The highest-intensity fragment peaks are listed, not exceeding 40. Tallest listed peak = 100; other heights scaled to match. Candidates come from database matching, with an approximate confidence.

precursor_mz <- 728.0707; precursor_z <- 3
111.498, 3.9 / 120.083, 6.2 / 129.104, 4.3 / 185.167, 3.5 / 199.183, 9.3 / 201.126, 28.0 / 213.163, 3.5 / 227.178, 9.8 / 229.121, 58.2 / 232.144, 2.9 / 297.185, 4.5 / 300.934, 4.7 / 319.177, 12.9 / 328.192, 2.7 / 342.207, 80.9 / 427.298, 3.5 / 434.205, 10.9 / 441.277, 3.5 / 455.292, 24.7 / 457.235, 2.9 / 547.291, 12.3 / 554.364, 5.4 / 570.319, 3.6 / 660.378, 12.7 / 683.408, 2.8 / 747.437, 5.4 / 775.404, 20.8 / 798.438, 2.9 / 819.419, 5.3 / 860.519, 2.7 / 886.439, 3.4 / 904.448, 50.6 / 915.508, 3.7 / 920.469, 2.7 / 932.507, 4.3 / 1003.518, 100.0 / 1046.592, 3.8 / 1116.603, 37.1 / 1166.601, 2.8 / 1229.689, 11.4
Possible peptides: no peptide assigned
Observed mass: 2181.190 Da

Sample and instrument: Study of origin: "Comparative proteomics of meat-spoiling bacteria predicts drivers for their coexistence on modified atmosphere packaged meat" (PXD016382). Protease used: trypsin. Measured on Q Exactive HF-X (HCD).